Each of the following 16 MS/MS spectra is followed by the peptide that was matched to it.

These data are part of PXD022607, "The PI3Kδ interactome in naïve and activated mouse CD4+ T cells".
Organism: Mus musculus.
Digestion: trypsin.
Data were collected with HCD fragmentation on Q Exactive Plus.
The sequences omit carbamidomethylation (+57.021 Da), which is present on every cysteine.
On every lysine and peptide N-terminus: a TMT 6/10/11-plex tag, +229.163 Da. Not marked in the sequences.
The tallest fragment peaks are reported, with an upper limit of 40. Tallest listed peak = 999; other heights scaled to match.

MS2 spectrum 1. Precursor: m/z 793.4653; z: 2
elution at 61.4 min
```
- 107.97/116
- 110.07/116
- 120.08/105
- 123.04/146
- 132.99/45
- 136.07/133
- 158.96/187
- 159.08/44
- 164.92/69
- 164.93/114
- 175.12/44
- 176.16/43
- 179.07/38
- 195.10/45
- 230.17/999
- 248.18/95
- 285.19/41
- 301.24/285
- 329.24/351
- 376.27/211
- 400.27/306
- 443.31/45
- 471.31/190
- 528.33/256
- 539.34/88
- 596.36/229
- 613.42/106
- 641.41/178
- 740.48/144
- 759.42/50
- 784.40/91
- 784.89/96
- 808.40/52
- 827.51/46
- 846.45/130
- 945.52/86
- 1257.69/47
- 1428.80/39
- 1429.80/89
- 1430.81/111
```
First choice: VAAGIVSYGYK
Est. probability: 0.99
Mods: only the fixed ones | Backbone bonds with an ion: 10 of 10 | From protein: Granzyme B(G,H) (Gzmb, P04187) | Taxon: Mus musculus
Fragment matches: 136.07 immonium Y; 230.17 cleaved tag; 301.24 a1; 329.24 b1; 376.27 y1; 400.27 b2; 443.31 a3; 471.31 b3; 528.33 b4; 539.34 y2; 596.36 y3; 613.42 a5; 641.41 b5; 740.48 b6; 759.42 y4; 827.51 b7; 846.45 y5; 945.52 y6; 1257.69 y10

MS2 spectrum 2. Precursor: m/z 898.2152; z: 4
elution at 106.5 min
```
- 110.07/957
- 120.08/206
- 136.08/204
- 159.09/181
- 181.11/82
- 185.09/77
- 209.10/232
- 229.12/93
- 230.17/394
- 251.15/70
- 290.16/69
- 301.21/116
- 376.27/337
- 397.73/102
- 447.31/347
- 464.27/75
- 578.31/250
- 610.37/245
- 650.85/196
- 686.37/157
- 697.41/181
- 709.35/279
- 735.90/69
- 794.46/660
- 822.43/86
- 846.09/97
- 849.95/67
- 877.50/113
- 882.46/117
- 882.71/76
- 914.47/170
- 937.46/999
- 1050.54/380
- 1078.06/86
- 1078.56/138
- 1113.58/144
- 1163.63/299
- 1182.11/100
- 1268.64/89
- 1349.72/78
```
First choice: AYNMLDIIHAVIDEREFFEIM[Oxidation]PSYAK
Est. probability: 0.99
Mods: oxidation on M21 | Backbone bonds with an ion: 19 of 25 | From protein: Propionyl-CoA carboxylase beta chain, mitochondrial (Pccb, Q99MN9) | Taxon: Mus musculus
Fragment matches: 110.07 immonium H; 120.08 immonium F; 136.08 immonium Y; 181.11 int(HA-CO); 185.09 int(PS); 209.10 int(HA); 229.12 int(LD); 230.17 cleaved tag; 251.15 int(IH); 301.21 b1; 376.27 y1; 397.73 y5^2; 447.31 y2; 464.27 b2; 578.31 b3; 610.37 y3; 650.85 b9^2; 686.37 b10^2; 697.41 y4; 709.35 b4; 735.90 b11^2; 794.46 y5; 822.43 b5; 846.09 b19^3; 849.95 b13^2; 877.50 y6-CH4SO; 914.47 b14^2; 937.46 b6; 1050.54 b7; 1163.63 b8; 1268.64 b19^2

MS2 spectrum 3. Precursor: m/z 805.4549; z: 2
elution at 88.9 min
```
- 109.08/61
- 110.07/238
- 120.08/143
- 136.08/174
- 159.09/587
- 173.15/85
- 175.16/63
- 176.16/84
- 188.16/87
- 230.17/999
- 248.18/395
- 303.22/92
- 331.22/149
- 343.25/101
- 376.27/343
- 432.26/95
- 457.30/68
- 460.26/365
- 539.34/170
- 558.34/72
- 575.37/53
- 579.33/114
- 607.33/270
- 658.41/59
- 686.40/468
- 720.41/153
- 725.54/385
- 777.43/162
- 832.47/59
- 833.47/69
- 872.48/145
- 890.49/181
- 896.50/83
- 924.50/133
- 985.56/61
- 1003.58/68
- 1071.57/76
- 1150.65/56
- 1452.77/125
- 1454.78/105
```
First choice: TEFLGFFYK
Est. probability: 0.99
Mods: only the fixed ones | Backbone bonds with an ion: 8 of 8 | From protein: Serine/threonine-protein phosphatase 4 regulatory subunit 3A (Ppp4r3a, Q6P2K6) | Taxon: Mus musculus
Fragment matches: 120.08 immonium F; 136.08 immonium Y; 230.17 cleaved tag; 303.22 a1; 331.22 b1; 376.27 y1; 432.26 a2; 460.26 b2; 539.34 y2; 579.33 a3; 607.33 b3; 686.40 y3; 720.41 b4; 777.43 b5; 833.47 y4; 890.49 y5; 896.50 a6; 924.50 b6; 1003.58 y6; 1071.57 b7; 1150.65 y7

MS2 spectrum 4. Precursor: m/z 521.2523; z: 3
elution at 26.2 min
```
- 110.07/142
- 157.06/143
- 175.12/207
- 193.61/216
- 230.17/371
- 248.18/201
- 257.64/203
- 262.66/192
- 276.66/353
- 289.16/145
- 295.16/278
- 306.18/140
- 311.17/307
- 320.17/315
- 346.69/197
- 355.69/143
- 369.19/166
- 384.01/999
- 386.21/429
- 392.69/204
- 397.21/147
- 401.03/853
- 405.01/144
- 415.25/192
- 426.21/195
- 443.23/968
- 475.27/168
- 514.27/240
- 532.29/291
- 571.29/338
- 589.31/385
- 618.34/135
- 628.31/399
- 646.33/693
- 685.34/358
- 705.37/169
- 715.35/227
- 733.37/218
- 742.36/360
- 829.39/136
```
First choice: TGSGGGSSGGGGAGPGGR
Est. probability: 0.99
Mods: only the fixed ones | Backbone bonds with an ion: 14 of 17 | From protein: Protein PRRC2A (Prrc2a, Q7TSC1) | Taxon: Mus musculus
Fragment matches: 175.12 y1; 193.61 y4^2; 230.17 cleaved tag; 289.16 y3; 369.19 y4-NH3; 386.21 y4; 426.21 y5-NH3; 443.23 y5; 475.27 b3; 514.27 y6; 532.29 b4; 571.29 y7; 589.31 b5; 618.34 a6; 628.31 y8; 646.33 b6; 685.34 y9; 705.37 a7; 715.35 b7-H2O; 733.37 b7; 742.36 y10; 829.39 y11

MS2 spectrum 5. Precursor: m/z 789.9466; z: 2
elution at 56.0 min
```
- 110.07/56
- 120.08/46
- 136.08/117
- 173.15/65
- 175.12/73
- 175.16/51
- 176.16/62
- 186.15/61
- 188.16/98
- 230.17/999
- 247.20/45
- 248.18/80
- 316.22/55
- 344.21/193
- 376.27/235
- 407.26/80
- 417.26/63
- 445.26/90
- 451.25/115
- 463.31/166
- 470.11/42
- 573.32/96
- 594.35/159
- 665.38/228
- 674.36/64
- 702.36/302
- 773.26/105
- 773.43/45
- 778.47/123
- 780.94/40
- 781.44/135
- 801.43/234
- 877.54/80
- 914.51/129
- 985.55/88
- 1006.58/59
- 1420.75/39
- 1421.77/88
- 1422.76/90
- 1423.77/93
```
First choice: NTQEVIAMSK
Est. probability: 0.99
Mods: only the fixed ones | Backbone bonds with an ion: 9 of 9 | From protein: Interferon-induced very large GTPase 1 (Gvin1, Q80SU7) | Taxon: Mus musculus
Fragment matches: 230.17 cleaved tag; 316.22 a1; 344.21 b1; 376.27 y1; 417.26 a2; 445.26 b2; 463.31 y2; 573.32 b3; 594.35 y3; 665.38 y4; 674.36 a4; 702.36 b4; 773.43 a5; 778.47 y5; 780.94 precursor-H2O^2; 781.44 precursor-NH3^2; 801.43 b5; 877.54 y6; 914.51 b6; 985.55 b7; 1006.58 y7

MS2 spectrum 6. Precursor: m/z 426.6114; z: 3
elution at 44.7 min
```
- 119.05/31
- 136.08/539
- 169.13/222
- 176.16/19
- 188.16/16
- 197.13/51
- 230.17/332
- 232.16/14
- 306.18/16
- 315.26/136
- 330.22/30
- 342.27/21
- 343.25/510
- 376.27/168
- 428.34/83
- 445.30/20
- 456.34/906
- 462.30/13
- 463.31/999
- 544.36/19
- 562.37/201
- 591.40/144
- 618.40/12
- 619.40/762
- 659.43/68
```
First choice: LLYPVSK
Est. probability: 0.98
Mods: only the fixed ones | Backbone bonds with an ion: 6 of 6
Fragment matches: 136.08 immonium Y; 169.13 int(PV-CO); 197.13 int(PV); 230.17 cleaved tag; 232.16 y2^2; 315.26 a1; 330.22 y4^2; 343.25 b1; 376.27 y1; 428.34 a2; 445.30 y2-H2O; 456.34 b2; 463.31 y2; 544.36 y3-H2O; 562.37 y3; 591.40 a3; 619.40 b3; 659.43 y4

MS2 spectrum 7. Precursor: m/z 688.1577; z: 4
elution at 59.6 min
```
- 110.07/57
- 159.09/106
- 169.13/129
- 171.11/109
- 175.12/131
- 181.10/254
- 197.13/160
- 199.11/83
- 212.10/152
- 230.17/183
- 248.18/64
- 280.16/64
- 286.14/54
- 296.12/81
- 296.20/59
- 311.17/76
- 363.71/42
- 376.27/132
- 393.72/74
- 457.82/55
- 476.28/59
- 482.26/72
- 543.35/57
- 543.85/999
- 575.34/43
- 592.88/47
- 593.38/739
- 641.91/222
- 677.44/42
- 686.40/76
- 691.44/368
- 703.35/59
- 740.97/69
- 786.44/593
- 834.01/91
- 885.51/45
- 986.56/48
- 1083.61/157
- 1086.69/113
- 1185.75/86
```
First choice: KTLLGDVPVVADPTVPNVTVTR
Est. probability: 0.99
Mods: only the fixed ones | Backbone bonds with an ion: 13 of 21 | From protein: Rho GDP-dissociation inhibitor 2 (Arhgdib, Q61599) | Taxon: Mus musculus
Fragment matches: 169.13 int(VP-CO); 171.11 int(LG); 175.12 y1; 181.10 int(PT-H2O); 197.13 int(VP); 199.11 int(PT); 212.10 int(PN); 230.17 cleaved tag; 286.14 int(LGD); 296.20 int(VPV); 311.17 int(VPN); 393.72 y7^2; 457.82 b4^2; 476.28 y4; 482.26 int(PVVAD); 543.85 b6^2; 575.34 y5; 593.38 b7^2; 641.91 b8^2; 691.44 b9^2; 740.97 b10^2; 786.44 y7; 834.01 b12^2; 885.51 y8; 986.56 y9; 1083.61 y10; 1086.69 b6; 1185.75 b7

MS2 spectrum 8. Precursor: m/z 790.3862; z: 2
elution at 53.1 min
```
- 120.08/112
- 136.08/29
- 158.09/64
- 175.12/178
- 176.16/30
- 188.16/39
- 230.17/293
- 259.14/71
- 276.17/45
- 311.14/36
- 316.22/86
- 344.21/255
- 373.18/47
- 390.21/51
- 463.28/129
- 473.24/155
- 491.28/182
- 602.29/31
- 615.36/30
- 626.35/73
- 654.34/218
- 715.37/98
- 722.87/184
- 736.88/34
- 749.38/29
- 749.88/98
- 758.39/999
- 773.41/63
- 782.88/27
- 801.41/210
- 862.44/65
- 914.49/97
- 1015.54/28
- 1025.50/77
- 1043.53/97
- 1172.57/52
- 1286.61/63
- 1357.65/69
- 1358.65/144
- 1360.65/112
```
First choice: NFYFLEM[Oxidation]NTR
Est. probability: 0.99
Mods: oxidation on M7 | Backbone bonds with an ion: 9 of 9 | From protein: Propionyl-CoA carboxylase alpha chain, mitochondrial (Pcca, Q91ZA3) | Taxon: Mus musculus
Fragment matches: 120.08 immonium F; 136.08 immonium Y; 158.09 y1-NH3; 175.12 y1; 230.17 cleaved tag; 259.14 y2-NH3; 276.17 y2; 311.14 int(FY); 316.22 a1; 344.21 b1; 373.18 y3-NH3; 390.21 y3; 463.28 a2; 473.24 y4-CH4SO; 491.28 b2; 602.29 y5-CH4SO; 626.35 a3; 654.34 b3; 715.37 y6-CH4SO; 758.39 precursor-CH4SO^2; 773.41 a4; 801.41 b4; 862.44 y7-CH4SO; 914.49 b5; 1015.54 a6; 1025.50 y8-CH4SO; 1043.53 b6; 1172.57 b7-H2O; 1286.61 b8-H2O

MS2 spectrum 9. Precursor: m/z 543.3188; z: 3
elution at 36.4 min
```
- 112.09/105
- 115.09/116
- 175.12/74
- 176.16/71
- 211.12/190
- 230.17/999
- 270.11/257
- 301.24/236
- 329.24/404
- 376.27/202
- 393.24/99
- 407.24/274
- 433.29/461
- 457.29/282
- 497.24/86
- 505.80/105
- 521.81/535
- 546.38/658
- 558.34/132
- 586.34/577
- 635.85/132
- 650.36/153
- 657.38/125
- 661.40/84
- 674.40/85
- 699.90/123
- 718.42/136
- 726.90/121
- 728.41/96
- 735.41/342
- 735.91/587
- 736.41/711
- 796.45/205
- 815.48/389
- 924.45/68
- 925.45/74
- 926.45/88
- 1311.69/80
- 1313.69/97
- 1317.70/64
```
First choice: VQEARPGDLGK
Est. probability: 0.99
Mods: only the fixed ones | Backbone bonds with an ion: 10 of 10 | From protein: Phosphatidylinositol 3,4,5-trisphosphate 5-phosphatase 1 (Inpp5d, Q9ES52) | Taxon: Mus musculus
Fragment matches: 112.09 immonium R-NH3; 230.17 cleaved tag; 270.11 int(PGD); 301.24 a1; 329.24 b1; 376.27 y1; 407.24 b5^2; 433.29 y2; 457.29 b2; 521.81 y8^2; 546.38 y3; 558.34 a3; 586.34 b3; 650.36 y10^2; 657.38 b4; 661.40 y4; 718.42 y5; 796.45 b5-NH3; 815.48 y6

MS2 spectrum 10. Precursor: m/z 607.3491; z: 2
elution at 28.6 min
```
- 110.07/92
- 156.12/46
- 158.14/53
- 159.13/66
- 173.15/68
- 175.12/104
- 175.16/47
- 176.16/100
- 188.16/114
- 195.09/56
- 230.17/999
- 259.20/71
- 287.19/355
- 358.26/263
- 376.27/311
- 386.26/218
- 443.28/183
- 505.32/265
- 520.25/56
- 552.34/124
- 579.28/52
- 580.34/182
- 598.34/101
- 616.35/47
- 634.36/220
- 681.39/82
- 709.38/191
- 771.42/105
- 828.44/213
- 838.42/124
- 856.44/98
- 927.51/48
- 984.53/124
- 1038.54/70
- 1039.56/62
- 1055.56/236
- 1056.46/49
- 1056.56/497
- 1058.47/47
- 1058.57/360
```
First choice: GVGHEEK
Est. probability: 0.99
Mods: only the fixed ones | Backbone bonds with an ion: 6 of 6
Fragment matches: 110.07 immonium H; 195.09 int(GH); 230.17 cleaved tag; 259.20 a1; 287.19 b1; 358.26 a2; 376.27 y1; 386.26 b2; 443.28 b3; 505.32 y2; 552.34 a4; 580.34 b4; 598.34 precursor-H2O^2; 616.35 y3-H2O; 634.36 y3; 681.39 a5; 709.38 b5; 771.42 y4; 828.44 y5; 838.42 b6; 927.51 y6

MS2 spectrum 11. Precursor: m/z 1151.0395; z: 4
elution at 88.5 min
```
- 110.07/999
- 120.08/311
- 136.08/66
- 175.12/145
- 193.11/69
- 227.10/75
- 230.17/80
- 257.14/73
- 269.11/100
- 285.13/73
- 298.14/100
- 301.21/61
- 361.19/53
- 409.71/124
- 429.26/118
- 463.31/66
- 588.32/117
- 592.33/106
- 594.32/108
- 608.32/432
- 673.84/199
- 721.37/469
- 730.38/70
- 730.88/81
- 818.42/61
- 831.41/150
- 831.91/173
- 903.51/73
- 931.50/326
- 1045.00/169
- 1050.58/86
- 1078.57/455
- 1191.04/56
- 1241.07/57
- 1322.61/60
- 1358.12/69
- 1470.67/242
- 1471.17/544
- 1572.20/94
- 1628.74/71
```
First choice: AQYEPLFHMLSDPEAYVFTCVNQTAEQQELEDEQRR
Est. probability: 0.90
Mods: only the fixed ones | Backbone bonds with an ion: 14 of 35
Fragment matches: 110.07 immonium H; 120.08 immonium F; 136.08 immonium Y; 175.12 y1; 227.10 int(EP); 230.17 cleaved tag; 257.14 int(FH-CO); 269.11 int(HM); 285.13 int(FH); 298.14 int(PEA); 301.21 b1; 429.26 b2; 588.32 y4; 592.33 b3; 608.32 b8^2; 673.84 b9^2; 721.37 b4; 730.38 b10^2; 730.88 b10^2+i; 818.42 b5; 831.41 b12^2; 831.91 b12^2+i; 903.51 a6; 931.50 b6; 1050.58 a7; 1078.57 b7; 1191.04 y19^2; 1470.67 y24^2; 1471.17 y24^2+i

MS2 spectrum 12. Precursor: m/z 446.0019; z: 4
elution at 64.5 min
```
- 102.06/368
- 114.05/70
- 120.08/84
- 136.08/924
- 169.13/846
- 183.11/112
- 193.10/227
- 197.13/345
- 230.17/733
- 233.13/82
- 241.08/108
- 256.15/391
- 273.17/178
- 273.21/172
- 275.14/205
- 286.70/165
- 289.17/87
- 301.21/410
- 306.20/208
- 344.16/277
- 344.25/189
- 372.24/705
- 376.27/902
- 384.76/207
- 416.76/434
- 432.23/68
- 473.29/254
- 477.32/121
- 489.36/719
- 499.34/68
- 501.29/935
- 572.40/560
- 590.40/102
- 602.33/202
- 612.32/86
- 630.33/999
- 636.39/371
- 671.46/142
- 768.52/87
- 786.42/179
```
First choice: AAEEVGYPVM[Oxidation]IK
Est. probability: 0.99
Mods: oxidation on M10 | Backbone bonds with an ion: 9 of 11 | From protein: Acetyl-CoA carboxylase 1 (Acaca, Q5SWU9) | Taxon: Mus musculus
Fragment matches: 102.06 immonium E; 136.08 immonium Y; 169.13 int(PV-CO); 197.13 int(PV); 230.17 cleaved tag; 273.21 a1; 301.21 b1; 344.16 int(PVM[Oxidation]); 344.25 a2; 372.24 b2; 376.27 y1; 384.76 y5-CH4SO^2; 416.76 y5^2; 473.29 a3; 489.36 y2; 501.29 b3; 572.40 y3-CH4SO; 602.33 a4; 612.32 b4-H2O; 630.33 b4; 636.39 y3; 671.46 y4-CH4SO; 768.52 y5-CH4SO; 786.42 b6

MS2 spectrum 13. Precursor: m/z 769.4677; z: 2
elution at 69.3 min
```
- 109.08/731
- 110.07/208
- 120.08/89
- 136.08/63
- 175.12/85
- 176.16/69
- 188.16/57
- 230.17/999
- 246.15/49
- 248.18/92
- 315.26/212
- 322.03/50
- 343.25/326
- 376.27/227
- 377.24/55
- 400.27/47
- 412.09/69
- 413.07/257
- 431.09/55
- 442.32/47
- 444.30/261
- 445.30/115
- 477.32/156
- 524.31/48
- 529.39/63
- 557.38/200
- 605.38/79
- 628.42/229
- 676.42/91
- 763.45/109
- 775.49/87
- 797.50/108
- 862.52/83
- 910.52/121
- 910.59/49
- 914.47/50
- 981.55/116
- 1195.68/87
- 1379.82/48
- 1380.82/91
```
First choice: LTLAFSAQTK
Est. probability: 0.99
Mods: only the fixed ones | Backbone bonds with an ion: 9 of 9 | From protein: Protein diaphanous homolog 1 (Diaph1, O08808) | Taxon: Mus musculus
Fragment matches: 120.08 immonium F; 230.17 cleaved tag; 315.26 a1; 343.25 b1; 376.27 y1; 444.30 b2; 477.32 y2; 529.39 a3; 557.38 b3; 605.38 y3; 628.42 b4; 676.42 y4; 763.45 y5; 775.49 b5; 862.52 b6; 910.52 y6; 981.55 y7; 1195.68 y9

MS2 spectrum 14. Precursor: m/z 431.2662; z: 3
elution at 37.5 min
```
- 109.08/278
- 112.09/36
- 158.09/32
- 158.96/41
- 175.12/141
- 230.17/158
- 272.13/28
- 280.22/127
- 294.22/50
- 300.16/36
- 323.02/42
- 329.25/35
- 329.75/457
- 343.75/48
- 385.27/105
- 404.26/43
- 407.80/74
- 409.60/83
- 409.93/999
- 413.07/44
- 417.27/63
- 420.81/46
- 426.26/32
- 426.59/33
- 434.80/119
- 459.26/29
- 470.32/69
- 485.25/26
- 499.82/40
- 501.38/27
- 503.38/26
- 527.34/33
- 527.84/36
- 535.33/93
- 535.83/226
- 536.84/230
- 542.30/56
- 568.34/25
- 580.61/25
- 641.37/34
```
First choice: KVM[Oxidation]VANR
Est. probability: 0.90
Mods: oxidation on M3 | Backbone bonds with an ion: 4 of 6
Fragment matches: 112.09 immonium R-NH3; 158.09 y1-NH3; 175.12 y1; 230.17 cleaved tag; 272.13 y2-NH3; 294.22 b1^2; 343.75 b2^2; 409.93 precursor-CH4SO^3; 417.27 b3^2; 459.26 y4; 542.30 y5-CH4SO; 641.37 y6-CH4SO

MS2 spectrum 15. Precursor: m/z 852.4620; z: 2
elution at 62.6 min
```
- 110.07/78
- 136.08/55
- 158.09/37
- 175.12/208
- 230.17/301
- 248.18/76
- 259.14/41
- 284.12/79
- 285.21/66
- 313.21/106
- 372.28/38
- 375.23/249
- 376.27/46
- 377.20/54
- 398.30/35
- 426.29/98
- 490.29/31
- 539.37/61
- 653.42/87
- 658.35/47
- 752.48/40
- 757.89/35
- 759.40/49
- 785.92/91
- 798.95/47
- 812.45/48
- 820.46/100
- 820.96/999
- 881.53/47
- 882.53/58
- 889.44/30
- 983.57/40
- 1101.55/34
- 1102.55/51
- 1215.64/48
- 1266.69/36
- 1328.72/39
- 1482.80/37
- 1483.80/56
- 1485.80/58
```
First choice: M[Oxidation]LLNVETPADVTR
Est. probability: 0.99
Mods: oxidation on M1 | Backbone bonds with an ion: 7 of 12 | From protein: Ribosomal oxygenase 2 (Riox2, Q8CD15) | Taxon: Mus musculus
Fragment matches: 158.09 y1-NH3; 175.12 y1; 230.17 cleaved tag; 259.14 y2-NH3; 284.12 int(PAD); 375.23 y3; 377.20 b1; 426.29 b2-CH4SO; 490.29 b2; 539.37 b3-CH4SO; 653.42 b4-CH4SO; 658.35 y6; 752.48 b5-CH4SO; 759.40 y7; 820.46 precursor-CH4SO^2; 881.53 b6-CH4SO; 1101.55 y10

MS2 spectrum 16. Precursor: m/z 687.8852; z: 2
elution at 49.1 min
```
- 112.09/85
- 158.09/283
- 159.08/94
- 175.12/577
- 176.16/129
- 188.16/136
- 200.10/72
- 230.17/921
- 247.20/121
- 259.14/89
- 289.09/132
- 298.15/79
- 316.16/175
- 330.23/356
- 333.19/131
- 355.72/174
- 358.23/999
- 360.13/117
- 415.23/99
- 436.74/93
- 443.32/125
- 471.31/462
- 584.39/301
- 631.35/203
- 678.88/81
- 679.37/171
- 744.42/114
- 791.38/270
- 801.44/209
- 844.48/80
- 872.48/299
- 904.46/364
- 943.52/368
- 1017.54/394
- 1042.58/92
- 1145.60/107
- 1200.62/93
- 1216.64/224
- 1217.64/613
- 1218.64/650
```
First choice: QLLCGAAVGTR
Est. probability: 0.99
Mods: only the fixed ones | Backbone bonds with an ion: 9 of 10 | From protein: Inosine-5'-monophosphate dehydrogenase 1 (Impdh1, P50096) | Taxon: Mus musculus
Fragment matches: 112.09 immonium R-NH3; 158.09 y1-NH3; 159.08 int(GT); 175.12 y1; 200.10 int(GAA); 230.17 cleaved tag; 259.14 y2-NH3; 289.09 int(CGA); 316.16 y3-NH3; 330.23 a1; 333.19 y3; 358.23 b1; 360.13 int(CGAA); 415.23 y4-NH3; 443.32 a2; 471.31 b2; 584.39 b3; 631.35 y7; 678.88 precursor-H2O^2; 679.37 precursor-NH3^2; 744.42 b4; 791.38 y8; 801.44 b5; 844.48 a6; 872.48 b6; 904.46 y9; 943.52 b7; 1017.54 y10; 1042.58 b8